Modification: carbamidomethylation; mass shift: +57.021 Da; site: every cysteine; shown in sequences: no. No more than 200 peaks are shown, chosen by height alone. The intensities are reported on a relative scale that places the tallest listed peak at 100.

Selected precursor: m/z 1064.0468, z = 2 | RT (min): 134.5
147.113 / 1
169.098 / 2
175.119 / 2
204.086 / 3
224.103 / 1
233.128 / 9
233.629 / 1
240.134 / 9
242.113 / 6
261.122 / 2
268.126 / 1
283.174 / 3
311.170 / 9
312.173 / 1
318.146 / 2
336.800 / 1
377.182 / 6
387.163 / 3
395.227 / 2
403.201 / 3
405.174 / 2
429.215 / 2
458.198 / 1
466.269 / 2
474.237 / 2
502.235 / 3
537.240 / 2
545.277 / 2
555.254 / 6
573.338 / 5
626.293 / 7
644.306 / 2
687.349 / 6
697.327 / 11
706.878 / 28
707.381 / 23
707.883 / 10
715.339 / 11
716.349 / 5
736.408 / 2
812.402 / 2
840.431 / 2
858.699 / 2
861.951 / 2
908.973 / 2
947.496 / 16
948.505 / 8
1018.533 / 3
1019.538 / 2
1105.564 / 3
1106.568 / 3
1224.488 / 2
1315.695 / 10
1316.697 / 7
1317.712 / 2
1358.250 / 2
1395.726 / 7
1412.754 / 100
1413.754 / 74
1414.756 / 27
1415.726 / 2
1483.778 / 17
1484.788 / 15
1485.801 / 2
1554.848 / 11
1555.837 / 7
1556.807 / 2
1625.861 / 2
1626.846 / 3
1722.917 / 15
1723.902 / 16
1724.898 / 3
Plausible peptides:
  SGPYPAAAPPLSAPNYPTISR, probability 99%
Modifications: none
Molecular formula: C97H147N25O29
Theoretical neutral mass: 2126.0797 Da
Share of listed intensity explained: 90%
Source protein: Fibulin-5 (FBLN5, Q9UBX5)
Residues: 89-109
Taxon: Homo sapiens
Neutral mass: 2126.079 Da
Stretches of unproven order: S1-P3, P10-L11, P14-N15, P17-S20
Fragment ions: 1412.754 [y13]; 1413.754 [y13 13C]; 706.878 [y13++]; 1414.756 [y13 13C2]; 707.381 [y13++ 13C]; 1483.778 [y14]; 947.496 [y8]; 1722.917 [y17]; 1484.788 [y14 13C]; 1554.848 [y15]; 697.327 [b8-H2O]; 715.339 [b8]; 1315.695 [y12]; 707.883 [y13++ 13C2]; 311.170 [int(PAAA)]; 233.128 [int(PY-CO)]; 240.134 [int(PAA)]; 948.505 [y8 13C]; 1395.726 [y13-NH3]; 626.293 [b7-H2O]; 1316.697 [y12 13C]; 377.182 [a4]; 242.113 [b3]; 555.254 [b6-H2O]; 687.349 [a8]; 716.349 [b8 13C]; 573.338 [y5]; 387.163 [b4-H2O]; 502.235 [b5]; 1018.533 [y9]; 1105.564 [y10]; 1106.568 [y10 13C]; 403.201 [int(YPAA)]; 1625.861 [y16]; 644.306 [b7]; 1485.801 [y14 13C2]; 405.174 [b4]; 1317.712 [y12 13C2]; 736.408 [y6]; 169.098 [int(PA)]; 1019.538 [y9 13C]; 395.227 [int(PPLS)]; 175.119 [y1]; 861.951 [y17++]; 429.215 [int(PYPA)]; 466.269 [int(PPLSA)]; 474.237 [a5]; 318.146 [int(GPY)]; 812.402 [b9]; 261.122 [int(PY)]; 224.103 [b3-H2O]; 312.173 [int(PAAA) 13C]

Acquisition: In terms of species, the sample is from Homo sapiens. Fragmentation mode: HCD.